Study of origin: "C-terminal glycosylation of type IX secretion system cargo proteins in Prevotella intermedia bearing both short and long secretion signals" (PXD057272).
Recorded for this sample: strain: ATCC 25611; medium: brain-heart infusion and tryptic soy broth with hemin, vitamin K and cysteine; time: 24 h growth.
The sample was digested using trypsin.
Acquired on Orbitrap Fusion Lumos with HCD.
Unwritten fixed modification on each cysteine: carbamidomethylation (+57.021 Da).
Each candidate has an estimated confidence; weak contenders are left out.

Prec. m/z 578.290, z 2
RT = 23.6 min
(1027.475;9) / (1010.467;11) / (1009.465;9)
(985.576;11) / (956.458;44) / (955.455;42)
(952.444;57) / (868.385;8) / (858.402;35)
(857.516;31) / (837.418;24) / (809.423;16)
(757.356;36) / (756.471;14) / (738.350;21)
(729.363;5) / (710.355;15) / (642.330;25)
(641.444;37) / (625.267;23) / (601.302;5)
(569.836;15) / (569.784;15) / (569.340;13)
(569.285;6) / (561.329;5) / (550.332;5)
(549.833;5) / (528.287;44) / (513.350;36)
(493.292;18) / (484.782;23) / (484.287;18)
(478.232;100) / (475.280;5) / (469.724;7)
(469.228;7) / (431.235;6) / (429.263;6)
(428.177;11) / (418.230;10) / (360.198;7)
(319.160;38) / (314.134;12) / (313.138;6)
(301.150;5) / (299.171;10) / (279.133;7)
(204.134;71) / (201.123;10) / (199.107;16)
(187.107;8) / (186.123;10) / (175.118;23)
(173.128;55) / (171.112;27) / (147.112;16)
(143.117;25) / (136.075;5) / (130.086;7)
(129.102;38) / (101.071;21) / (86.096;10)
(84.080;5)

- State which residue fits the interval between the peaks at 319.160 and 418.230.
  Gap: 99.070 | Match: valine (V) | Residue mass: 99.068

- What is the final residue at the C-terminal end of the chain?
  That is lysine (K).

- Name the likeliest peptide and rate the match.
  - (-17.03)-QRENNLVDGK - almost certain

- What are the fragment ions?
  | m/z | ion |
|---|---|
| 147.112 | y1 |
| 204.134 | y2 |
| 319.160 | y3 |
| 418.230 | y4 |
| 625.267 | b5 |
| 313.138 | b5 2+ |
| 738.350 | b6 |
| 837.418 | b7 |
| 952.444 | b8 |
| 1009.465 | b9 |
| 129.102 | y1-H2O |
| 130.086 | y1-NH3 |
| 186.123 | y2-H2O |
| 187.107 | y2-NH3 |
| 301.150 | y3-H2O |
| 710.355 | a6 |
| 809.423 | a7 |
| 569.285 | parent-H2O 2+ |
| 84.080 | immonium K-NH3 |
| 86.096 | immonium L/I |
| 101.071 | immonium Q |
| 1010.467 | b9 isotope |

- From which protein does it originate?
  T9SS C-terminal target domain-containing protein (CUB97_06190, A0A2M8M9F7), residues 906 to 915; it is shared, with other genes numbering 13.

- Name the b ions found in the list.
  b5, b6, b7, b8 and b9.

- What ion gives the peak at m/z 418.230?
  mz=418.230; ion=y4; description=the last 4 residues (VDGK), charge 1+

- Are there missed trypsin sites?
  It contains 1, located after R2.